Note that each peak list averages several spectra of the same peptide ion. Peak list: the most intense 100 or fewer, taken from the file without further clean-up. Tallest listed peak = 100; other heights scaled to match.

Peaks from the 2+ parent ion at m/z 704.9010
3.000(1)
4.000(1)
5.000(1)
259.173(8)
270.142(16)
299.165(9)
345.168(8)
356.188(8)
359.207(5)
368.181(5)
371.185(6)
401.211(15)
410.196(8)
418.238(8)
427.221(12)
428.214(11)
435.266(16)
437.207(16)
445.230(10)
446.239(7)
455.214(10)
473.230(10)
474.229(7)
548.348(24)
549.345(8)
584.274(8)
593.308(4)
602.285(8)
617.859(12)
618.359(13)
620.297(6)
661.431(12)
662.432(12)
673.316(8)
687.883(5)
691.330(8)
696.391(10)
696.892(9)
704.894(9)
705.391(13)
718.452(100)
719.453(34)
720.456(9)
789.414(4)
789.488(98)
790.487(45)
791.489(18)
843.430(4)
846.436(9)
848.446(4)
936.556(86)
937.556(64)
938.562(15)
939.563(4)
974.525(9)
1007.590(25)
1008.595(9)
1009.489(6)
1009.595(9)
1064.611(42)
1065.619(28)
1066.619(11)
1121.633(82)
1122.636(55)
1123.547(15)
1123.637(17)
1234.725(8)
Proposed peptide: SSLGGAFAGLLLFR [0.99]
Chemical formula: C66H105N17O17
Theoretical neutral mass: 1407.7874 Da
Backbone bonds with an ion: 10 of 13
Explained peaks: 270.142 b3-H2O, 299.165 internal LGGA, 418.238 y3-NH3, 435.266 y3, 445.230 a6, 455.214 b6-H2O, 473.230 b6, 548.348 y4, 549.345 y4 13C, 602.285 b7-H2O, 617.859 y12²⁺, 618.359 y12²⁺ 13C, 620.297 b7, 661.431 y5, 673.316 b8-H2O, 691.330 b8, 704.894 p²⁺, 705.391 p²⁺ 13C, 718.452 y6, 719.453 y6 13C, 720.456 y6 13C2, 789.488 y7, 790.487 y7 13C, 791.489 y7 13C2, 843.430 b10-H2O, 936.556 y8, 937.556 y8 13C, 938.562 y8 13C2, 939.563 y8 13C3, 974.525 b11, 1007.590 y9, 1008.595 y9 13C, 1009.595 y9 13C2, 1064.611 y10, 1065.619 y10 13C, 1066.619 y10 13C2, 1121.633 y11, 1122.636 y11 13C, 1123.637 y11 13C2, 1234.725 y12

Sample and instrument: The material is from Zea mays. Which fragmentation method? CID.